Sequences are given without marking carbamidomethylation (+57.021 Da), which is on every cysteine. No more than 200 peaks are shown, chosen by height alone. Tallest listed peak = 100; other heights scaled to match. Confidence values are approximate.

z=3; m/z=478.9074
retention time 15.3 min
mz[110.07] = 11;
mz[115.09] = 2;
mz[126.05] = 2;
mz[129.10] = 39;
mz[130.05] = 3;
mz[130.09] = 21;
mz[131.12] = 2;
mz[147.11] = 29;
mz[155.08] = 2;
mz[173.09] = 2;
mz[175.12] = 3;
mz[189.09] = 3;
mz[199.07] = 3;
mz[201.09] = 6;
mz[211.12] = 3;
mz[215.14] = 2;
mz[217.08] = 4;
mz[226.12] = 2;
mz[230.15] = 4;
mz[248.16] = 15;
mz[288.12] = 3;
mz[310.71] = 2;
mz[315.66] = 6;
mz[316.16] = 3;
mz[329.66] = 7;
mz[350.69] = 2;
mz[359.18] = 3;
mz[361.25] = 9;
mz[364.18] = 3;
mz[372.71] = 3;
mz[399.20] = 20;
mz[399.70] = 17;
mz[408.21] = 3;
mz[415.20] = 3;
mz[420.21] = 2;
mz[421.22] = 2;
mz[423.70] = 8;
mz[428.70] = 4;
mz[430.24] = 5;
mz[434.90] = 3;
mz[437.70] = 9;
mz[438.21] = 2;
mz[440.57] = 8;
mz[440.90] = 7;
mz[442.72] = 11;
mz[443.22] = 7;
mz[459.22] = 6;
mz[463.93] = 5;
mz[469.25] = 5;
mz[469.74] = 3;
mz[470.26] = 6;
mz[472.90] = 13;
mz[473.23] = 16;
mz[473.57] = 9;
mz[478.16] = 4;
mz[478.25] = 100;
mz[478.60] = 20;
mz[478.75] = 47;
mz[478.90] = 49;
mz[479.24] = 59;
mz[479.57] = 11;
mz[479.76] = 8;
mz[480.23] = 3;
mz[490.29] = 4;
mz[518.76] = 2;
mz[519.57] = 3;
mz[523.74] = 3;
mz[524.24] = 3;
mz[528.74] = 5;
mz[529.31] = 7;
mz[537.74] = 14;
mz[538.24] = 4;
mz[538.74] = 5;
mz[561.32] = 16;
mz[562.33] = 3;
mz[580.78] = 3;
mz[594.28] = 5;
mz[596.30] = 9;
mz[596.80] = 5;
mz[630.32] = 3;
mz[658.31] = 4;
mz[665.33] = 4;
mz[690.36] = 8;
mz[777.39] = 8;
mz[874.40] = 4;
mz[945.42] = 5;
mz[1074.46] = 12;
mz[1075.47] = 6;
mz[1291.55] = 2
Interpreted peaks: p³⁺ = 478.90; y1-H2O = 129.10; y1 = 147.11; y1-NH3 = 130.09; y5 = 561.32; p-NH3³⁺ = 473.23; y2 = 248.16; b9²⁺ = 537.74; p-H2O³⁺ = 472.90; b9 = 1074.46; y10²⁺ = 596.30; y3 = 361.25; b7²⁺ = 437.70; y11³⁺ = 440.57; y7 = 777.39; y6 = 690.36; y11³⁺ M+1 = 440.90; b5²⁺ = 329.66; b9 M+1 = 1075.47; internal EA = 201.09; b9-H2O²⁺ = 528.74; b8 = 945.42; b10²⁺ = 594.28; y10²⁺ M+1 = 596.80; b9²⁺ M+2 = 538.74; y4 = 490.29; internal ES = 217.08; b5 = 658.31; y2-H2O = 230.15; b9²⁺ M+1 = 538.24; b7-H2O²⁺ = 428.70; b7 = 874.40; internal ES-CO = 189.09; y5 M+1 = 562.33; internal ES-H2O = 199.07; internal SEA = 288.12; b6-H2O²⁺ = 364.18; a5 = 630.32; b2-H2O = 226.12; internal LT = 215.14; internal EA-CO = 173.09
Ranking:
- DKREESEAELTK, probability 99%
Theoretical neutral mass: 1433.6998 Da
Bonds covered: 9 of 11
Protein match: Protein piccolo (Pclo, Q9QYX7)
Measured neutral mass: 1433.700 Da

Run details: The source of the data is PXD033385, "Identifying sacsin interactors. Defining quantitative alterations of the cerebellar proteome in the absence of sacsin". Species in the dataset: Homo sapiens and Mus musculus. Enzyme used for proteolysis: trypsin. Fragmentation technique: HCD.